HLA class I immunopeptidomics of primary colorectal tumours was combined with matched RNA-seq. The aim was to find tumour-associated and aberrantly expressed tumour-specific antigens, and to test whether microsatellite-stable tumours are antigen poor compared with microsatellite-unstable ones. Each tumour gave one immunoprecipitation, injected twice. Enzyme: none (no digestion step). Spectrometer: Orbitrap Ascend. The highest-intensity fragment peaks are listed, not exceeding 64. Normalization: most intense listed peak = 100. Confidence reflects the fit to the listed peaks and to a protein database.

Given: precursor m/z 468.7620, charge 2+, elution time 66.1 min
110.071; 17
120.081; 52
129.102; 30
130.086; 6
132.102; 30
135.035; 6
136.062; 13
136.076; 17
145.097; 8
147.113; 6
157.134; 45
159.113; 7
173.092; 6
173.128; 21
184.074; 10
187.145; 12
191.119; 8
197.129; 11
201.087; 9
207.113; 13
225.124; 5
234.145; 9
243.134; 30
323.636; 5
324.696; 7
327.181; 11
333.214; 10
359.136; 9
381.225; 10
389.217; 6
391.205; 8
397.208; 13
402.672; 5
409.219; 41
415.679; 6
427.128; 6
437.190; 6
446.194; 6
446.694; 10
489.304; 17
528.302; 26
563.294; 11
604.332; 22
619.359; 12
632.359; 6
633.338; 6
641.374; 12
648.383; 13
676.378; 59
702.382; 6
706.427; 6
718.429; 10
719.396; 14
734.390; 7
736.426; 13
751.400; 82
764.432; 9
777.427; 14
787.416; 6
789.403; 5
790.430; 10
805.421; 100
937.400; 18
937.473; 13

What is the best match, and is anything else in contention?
{"ATVHPGLEL": "almost certain, 99%"}

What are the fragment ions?
132.102 y1
528.302 y5
764.432 y7
173.092 b2
409.219 b4
563.294 b6
676.378 b7
805.421 b8
243.134 y2-H2O
391.205 b4-H2O
787.416 b8-H2O
145.097 a2
381.225 a4
648.383 a7
777.427 a8
397.208 internal PGLE
110.071 immonium H